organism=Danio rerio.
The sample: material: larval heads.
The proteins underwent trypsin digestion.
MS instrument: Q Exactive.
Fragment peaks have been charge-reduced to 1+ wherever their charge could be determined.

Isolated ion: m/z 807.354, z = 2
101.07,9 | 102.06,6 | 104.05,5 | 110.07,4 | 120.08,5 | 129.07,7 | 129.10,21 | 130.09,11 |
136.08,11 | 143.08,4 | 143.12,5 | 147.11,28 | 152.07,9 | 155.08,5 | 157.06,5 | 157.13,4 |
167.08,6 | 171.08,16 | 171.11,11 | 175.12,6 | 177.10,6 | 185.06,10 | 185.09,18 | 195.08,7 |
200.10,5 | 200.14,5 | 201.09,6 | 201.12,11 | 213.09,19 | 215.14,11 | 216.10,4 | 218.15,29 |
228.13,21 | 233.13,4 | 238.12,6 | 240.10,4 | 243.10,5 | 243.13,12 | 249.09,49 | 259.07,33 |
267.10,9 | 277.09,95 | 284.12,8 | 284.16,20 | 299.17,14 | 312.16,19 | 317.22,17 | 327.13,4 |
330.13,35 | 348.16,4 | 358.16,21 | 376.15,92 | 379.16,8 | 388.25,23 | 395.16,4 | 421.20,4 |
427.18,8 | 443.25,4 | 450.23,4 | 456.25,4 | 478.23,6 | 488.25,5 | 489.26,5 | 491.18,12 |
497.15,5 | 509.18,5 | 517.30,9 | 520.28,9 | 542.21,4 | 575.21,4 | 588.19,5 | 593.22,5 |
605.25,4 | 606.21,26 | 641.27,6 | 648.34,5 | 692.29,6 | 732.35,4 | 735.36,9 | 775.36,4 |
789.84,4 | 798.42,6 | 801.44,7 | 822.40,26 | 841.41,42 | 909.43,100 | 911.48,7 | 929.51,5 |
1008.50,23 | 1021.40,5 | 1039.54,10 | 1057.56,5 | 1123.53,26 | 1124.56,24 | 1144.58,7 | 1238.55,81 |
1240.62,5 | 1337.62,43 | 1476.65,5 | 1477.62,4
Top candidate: M(+15.99)EVDDVSSSMEAVAK
Confidence: secure
Modifications: oxidation on M1; Monoisotopic mass: 1612.6960 Da; Explained intensity: 64%; Backbone bonds with an ion: 13 of 14
Interpreted peaks: {"y1 +K": 147.11, "y2 +A": 218.15, "y3 +V": 317.22, "y4 +A": 388.25, "y5 +E": 517.30, "y6 +M": 648.34, "y7 +S": 735.36, "y8 +S": 822.40, "y9 +S": 909.43, "y10 +V": 1008.50, "y11 +D": 1123.53, "y12 +D": 1238.55, "y13 +V": 1337.62, "b2 +M(+15.99)E": 277.09, "b3 +V": 376.15, "b4 +D": 491.18, "b5 +D": 606.21, "y1-H2O": 129.10, "y1-NH3": 130.09, "y2-H2O": 200.14, "y2-NH3": 201.12, "b2-CH4SO": 213.09, "b2-H2O": 259.07, "b3-CH4SO": 312.16, "b4-CH4SO": 427.18, "b5-CH4SO": 542.21, "b5-H2O": 588.19, "b6-CH4SO": 641.27, "a2": 249.09, "a3": 348.16, "int(AV-CO)": 143.12, "int(AV)": 171.11, "int(EA)": 201.09, "int(VDD)": 330.13, "imm(E)": 102.06, "imm(M)": 104.05}